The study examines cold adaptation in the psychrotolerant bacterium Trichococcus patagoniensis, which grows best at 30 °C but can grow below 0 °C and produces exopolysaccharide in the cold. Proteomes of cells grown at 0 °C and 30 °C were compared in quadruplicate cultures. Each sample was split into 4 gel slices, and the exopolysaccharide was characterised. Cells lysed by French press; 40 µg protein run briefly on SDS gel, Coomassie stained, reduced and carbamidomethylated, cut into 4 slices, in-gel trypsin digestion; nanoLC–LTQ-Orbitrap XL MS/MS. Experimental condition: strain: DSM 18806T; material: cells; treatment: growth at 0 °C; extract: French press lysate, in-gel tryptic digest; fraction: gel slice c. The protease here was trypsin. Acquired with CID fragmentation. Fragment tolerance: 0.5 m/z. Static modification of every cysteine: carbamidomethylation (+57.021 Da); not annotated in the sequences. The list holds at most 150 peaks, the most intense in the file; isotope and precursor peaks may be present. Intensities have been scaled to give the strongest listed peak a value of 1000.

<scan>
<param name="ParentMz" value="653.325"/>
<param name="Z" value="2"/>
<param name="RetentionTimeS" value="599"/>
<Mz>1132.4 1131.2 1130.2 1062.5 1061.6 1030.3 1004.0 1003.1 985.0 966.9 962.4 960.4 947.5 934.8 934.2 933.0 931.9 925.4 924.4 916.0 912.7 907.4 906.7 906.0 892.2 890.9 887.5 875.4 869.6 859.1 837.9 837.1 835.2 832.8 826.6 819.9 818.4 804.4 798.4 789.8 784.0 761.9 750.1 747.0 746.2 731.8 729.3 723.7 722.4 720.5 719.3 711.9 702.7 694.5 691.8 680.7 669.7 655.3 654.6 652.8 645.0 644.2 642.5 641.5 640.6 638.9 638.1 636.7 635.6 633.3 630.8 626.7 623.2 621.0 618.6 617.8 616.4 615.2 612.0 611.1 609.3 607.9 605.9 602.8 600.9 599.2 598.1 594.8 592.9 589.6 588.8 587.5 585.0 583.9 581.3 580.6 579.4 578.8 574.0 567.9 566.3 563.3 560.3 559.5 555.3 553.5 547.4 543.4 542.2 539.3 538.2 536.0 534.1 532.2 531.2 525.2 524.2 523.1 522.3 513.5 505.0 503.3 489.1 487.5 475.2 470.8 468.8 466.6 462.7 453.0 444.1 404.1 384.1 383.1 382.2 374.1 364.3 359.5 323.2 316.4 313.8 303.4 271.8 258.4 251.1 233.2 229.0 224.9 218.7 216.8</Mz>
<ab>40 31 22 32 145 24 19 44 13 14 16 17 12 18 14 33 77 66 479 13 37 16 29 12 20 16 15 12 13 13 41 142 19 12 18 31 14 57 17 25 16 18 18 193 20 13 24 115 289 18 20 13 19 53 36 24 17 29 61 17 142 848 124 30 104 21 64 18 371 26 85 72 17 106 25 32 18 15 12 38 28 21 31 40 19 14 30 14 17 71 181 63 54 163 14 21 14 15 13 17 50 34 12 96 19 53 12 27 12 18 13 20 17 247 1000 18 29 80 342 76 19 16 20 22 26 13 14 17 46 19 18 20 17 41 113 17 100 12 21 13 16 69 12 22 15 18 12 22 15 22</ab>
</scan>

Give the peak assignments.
[(364.3, "b3-H2O"), (382.2, "b3"), (383.1, "b3+i"), (522.3, "y9-H2O^2"), (531.2, "y9^2"), (559.5, "y5"), (644.2, "precursor-H2O^2"), (722.4, "y6"), (729.3, "b6-H2O"), (747.0, "b6"), (804.4, "b7"), (837.1, "y7"), (837.9, "y7+i"), (924.4, "y8"), (925.4, "y8+i"), (1061.6, "y9"), (1062.5, "y9+i")]

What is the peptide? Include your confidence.
- MLHSDYGKAQR, near certain

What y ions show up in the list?
y5, y6, y7, y8 and y9.

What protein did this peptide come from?
Superfamily II DNA/RNA helicase (C8U37_11046, A0A2T5IJX8), residues 264 to 274.